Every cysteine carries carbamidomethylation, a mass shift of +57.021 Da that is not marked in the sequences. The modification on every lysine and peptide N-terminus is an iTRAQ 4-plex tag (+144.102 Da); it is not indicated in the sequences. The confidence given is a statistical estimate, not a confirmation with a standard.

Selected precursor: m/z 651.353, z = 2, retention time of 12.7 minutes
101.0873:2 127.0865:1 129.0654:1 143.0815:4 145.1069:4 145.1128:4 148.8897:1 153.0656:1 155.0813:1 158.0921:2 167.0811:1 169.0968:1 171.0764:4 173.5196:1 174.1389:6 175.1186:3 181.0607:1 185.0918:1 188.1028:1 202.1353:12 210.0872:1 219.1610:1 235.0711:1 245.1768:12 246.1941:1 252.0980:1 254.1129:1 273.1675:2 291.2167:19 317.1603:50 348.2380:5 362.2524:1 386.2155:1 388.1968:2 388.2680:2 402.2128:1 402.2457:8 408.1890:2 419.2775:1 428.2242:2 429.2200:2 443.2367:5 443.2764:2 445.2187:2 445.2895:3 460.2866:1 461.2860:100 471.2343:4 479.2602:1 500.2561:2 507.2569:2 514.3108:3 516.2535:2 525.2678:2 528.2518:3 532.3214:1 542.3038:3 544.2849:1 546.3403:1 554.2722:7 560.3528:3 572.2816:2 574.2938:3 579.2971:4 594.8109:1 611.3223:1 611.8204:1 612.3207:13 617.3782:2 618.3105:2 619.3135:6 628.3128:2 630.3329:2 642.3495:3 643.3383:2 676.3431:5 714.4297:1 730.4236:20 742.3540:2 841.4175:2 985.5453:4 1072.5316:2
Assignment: GDPGTP(ox)GVP(ox)GK (good, 90%)
Modified residues: oxidation on P6 and oxidation on P9
Formula: C50[13C]6H92N14[15N]2O19
Theoretical neutral mass: 1300.6867 Da
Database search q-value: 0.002
Source protein: Collagen alpha-1(IV) chain (COL4A1, P02462)
Residues the ladder does not order: G1-D2, P3-G4
Assignments:
291.22: y1
348.24: y2
461.29: y3
560.35: y4
617.38: y5
730.42: y6
985.55: y9
317.16: b2
471.23: b4
572.28: b5
742.35: b7
841.42: b8
443.28: y3-H2O
554.27: b5-H2O
174.14: a1
386.22: a3
443.24: a4
544.28: a5
642.35: p-H2O(2+)
127.09: internal-PG-CO
143.08: internal-P(ox)G-CO
155.08: internal-PG
171.08: internal-P(ox)G
525.27: internal-PGTP(ox)GV

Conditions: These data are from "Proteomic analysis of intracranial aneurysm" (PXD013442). Source species: Homo sapiens. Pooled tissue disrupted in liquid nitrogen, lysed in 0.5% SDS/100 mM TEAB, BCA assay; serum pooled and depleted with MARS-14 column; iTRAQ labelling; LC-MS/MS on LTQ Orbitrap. Sample conditions: material: brain vessel tissue; groups in itraq mix: control and three intracranial aneurysm subgroups (pooled). The protein sample was treated with trypsin for digestion. Spectra were recorded on LTQ Orbitrap using HCD fragmentation.